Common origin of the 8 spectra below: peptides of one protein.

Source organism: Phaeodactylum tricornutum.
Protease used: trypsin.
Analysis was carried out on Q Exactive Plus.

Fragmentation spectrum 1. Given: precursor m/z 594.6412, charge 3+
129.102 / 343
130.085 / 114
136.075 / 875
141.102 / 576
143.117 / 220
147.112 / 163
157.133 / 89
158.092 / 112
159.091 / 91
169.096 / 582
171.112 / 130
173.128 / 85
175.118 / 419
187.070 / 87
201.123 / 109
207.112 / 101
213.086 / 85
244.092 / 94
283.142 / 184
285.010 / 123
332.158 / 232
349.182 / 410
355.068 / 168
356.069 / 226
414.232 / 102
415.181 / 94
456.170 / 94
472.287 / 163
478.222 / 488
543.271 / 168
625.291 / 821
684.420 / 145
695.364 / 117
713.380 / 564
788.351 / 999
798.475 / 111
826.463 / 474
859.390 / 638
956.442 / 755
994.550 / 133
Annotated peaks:
y1 175.118
y3 349.182
y4 478.222
y5 625.291
y6 788.351
y7 859.390
y8 956.442
b4 414.232
b5 543.271
b7 713.380
b8 826.463
b10 994.550
y1-NH3 158.092
y3-NH3 332.158
b3-H2O++ 141.102
b7-H2O 695.364
int AV-CO 143.117
int PA 169.096
int AV 171.112
int AVDE 415.181
Imm-Y 136.075
Sequence: KAVDELGLPAYFESSR (prob. 0.99)

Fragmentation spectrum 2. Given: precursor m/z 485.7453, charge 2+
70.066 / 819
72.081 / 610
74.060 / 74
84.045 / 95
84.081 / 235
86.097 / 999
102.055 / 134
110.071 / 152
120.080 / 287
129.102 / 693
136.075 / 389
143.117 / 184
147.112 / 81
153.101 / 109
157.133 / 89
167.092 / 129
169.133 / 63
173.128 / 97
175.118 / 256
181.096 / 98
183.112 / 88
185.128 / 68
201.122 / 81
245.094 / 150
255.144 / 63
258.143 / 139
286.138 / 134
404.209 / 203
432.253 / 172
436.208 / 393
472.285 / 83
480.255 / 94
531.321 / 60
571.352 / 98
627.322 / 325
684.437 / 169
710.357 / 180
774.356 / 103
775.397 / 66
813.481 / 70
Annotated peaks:
y1 175.118
y4 480.255
y5 627.322
y6 774.356
y7++ 436.208
y6-CH4SO 710.357
y7-CH4SO++ 404.209
a2 169.133
Imm-P 70.066
Imm-V 72.081
Imm-F 120.080
Sequence: VPM(+15.99)FSFAR (prob. 0.99)

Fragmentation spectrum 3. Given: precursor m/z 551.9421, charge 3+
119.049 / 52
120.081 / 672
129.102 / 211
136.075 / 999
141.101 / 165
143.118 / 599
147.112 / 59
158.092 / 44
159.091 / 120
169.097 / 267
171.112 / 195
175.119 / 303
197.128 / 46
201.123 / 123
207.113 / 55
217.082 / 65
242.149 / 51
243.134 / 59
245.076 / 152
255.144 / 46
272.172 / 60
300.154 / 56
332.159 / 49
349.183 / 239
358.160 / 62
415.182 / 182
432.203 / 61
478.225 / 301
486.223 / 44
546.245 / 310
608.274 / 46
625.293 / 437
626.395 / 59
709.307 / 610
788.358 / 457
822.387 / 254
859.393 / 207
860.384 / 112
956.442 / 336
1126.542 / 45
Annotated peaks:
y1 175.119
y3 349.183
y4 478.225
y5 625.293
y6 788.358
y7 859.393
y8 956.442
y10 1126.542
b2 171.112
b4 415.182
y1-NH3 158.092
y3-NH3 332.159
a2 143.118
int PA-CO 141.101
int PA 169.097
int ES 217.082
int EL 243.134
int DE 245.076
int ELG 300.154
int DEL 358.160
int PAYFE 608.274
Imm-F 120.081
Imm-Y 136.075
Sequence: AVDELGLPAYFESSR (prob. 0.99)
Further peaks fit a co-eluting peptide: GGSFGELALLYNC(+57.02)PR (3+), giving y2 272.172, y3 432.203, y4 546.245, y5 709.307, y6 822.387

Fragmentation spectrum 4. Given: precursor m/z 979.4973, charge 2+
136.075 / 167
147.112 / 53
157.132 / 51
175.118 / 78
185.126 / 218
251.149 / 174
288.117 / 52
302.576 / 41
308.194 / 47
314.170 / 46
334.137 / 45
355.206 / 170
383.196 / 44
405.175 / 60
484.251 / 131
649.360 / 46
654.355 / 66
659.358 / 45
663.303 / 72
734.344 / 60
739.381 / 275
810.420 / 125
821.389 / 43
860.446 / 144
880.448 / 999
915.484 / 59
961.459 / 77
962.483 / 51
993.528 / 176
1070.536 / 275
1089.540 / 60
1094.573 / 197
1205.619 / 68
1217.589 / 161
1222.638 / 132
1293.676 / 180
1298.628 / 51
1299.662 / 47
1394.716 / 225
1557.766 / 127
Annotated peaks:
y1 147.112
y3 355.206
y4 484.251
y6 654.355
y8 880.448
y9 993.528
y10 1094.573
y11 1222.638
y12 1293.676
y13 1394.716
y14 1557.766
b2 185.126
b3 314.170
y11-NH3 1205.619
b4-H2O 383.196
a2 157.132
int AES 288.117
int PEAVEH 663.303
Imm-Y 136.075
Sequence: IAESYTAQTIPEAVEHAK (prob. 0.99)

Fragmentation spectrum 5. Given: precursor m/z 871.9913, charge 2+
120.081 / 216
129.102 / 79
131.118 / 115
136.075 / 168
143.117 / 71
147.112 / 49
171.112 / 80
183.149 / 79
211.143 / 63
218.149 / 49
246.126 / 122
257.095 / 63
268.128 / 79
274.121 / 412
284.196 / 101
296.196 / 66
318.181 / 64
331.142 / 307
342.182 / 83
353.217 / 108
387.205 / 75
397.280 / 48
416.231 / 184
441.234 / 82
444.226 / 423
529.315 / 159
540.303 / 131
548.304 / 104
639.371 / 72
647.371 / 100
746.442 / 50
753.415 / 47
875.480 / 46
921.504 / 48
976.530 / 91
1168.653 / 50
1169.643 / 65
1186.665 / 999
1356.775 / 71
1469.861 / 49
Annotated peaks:
y1 147.112
y5 548.304
y6 647.371
y7 746.442
y8 875.480
y9 976.530
y11 1186.665
y13 1356.775
y14 1469.861
b2 274.121
b3 387.205
b4 444.226
y1-H2O 129.102
y11-H2O 1168.653
y11-NH3 1169.643
a2 246.126
a4 416.231
int LG-CO 143.117
int LG 171.112
int IP-CO 183.149
int IP 211.143
int LGI 284.196
int C(+57.02)LG 331.142
int PLTE 441.234
int PLTEV 540.303
int PLTEVV 639.371
Sequence: LC(+57.02)LGIPLTEVVNSVTK (prob. 0.99)

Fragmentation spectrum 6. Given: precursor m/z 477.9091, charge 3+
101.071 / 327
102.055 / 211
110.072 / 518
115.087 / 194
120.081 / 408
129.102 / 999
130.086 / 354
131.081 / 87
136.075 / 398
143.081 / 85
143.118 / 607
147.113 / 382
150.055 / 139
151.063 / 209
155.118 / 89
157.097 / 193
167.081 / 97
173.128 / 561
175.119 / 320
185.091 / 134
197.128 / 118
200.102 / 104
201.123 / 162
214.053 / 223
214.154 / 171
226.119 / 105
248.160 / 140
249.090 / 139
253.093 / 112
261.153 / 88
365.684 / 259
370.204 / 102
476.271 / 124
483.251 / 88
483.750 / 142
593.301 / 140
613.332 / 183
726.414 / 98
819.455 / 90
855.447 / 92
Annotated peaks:
y1 147.113
y2 248.160
y4 476.271
y5 613.332
y6 726.414
b2 249.090
y1-H2O 129.102
y1-NH3 130.086
y8-H2O++ 483.251
y8-NH3++ 483.750
b2-CH4SO 185.091
Imm-Q 101.071
Imm-E 102.055
Imm-H 110.072
Sequence: TM(+15.99)TVQEIHDITK (prob. 0.99)

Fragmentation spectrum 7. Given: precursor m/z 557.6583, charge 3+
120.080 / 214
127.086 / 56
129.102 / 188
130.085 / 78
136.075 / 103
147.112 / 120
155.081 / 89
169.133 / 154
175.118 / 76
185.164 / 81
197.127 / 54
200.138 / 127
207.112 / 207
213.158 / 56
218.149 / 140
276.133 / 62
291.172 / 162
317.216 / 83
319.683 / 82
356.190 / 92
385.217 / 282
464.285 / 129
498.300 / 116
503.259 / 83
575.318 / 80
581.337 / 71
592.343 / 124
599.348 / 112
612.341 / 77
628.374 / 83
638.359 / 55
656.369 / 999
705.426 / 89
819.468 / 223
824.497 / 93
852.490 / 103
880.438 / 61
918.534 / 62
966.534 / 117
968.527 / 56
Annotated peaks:
y1 147.112
y2 218.149
y3 317.216
y4 464.285
y5 592.343
y6 705.426
y7 819.468
y8 918.534
b3 385.217
b4 498.300
b5 599.348
b6 656.369
b8 852.490
b9 966.534
y1-H2O 129.102
y1-NH3 130.085
y2-H2O 200.138
y5-NH3 575.318
b2-NH3++ 127.086
b5-H2O 581.337
b5-H2O++ 291.172
b6-H2O 638.359
b6-H2O++ 319.683
a6 628.374
a8 824.497
int GP 155.081
int PV-CO 169.133
int PV 197.127
int QF 276.133
int NIQ 356.190
int NIQF 503.259
Imm-F 120.080
Sequence: RLDITGPVNIQFVAK (prob. 0.99)

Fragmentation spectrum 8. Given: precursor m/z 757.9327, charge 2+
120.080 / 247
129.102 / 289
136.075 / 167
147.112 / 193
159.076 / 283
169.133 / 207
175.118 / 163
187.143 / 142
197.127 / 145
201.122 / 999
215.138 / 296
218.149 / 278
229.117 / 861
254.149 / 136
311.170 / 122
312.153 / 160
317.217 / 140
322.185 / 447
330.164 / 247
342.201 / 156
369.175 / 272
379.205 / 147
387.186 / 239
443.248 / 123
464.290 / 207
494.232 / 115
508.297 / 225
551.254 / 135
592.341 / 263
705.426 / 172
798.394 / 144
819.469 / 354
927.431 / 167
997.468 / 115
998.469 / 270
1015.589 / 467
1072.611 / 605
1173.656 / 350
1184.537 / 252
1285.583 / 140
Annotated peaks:
y1 147.112
y2 218.149
y3 317.217
y5 592.341
y6 705.426
y7 819.469
y9 1015.589
y9++ 508.297
y10 1072.611
y11 1173.656
b2 229.117
b3 342.201
b4 443.248
y1-H2O 129.102
a2 201.122
int TG 159.076
int PV-CO 169.133
int IT-CO 187.143
int PV 197.127
int IT 215.138
int GPV 254.149
int PVN 311.170
int DIT-H2O 312.153
int DIT 330.164
int DITG 387.186
Imm-F 120.080
Sequence: LDITGPVNIQFVAK (prob. 0.99)

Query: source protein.
Carbamoyl phosphate synthase arginine-specific large chain (PHATRDRAFT_24195, B7GEG8).

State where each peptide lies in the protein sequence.
KAVDELGLPAYFESSR (55-70), AVDELGLPAYFESSR (56-70), IAESYTAQTIPEAVEHAK (515-532), LCLGIPLTEVVNSVTK (695-710), TMTVQEIHDITK (812-823), RLDITGPVNIQFVAK (1186-1200), LDITGPVNIQFVAK (1187-1200), VPMFSFAR (1263-1270).

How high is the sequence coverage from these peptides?
85 of its 1463 residues (6%).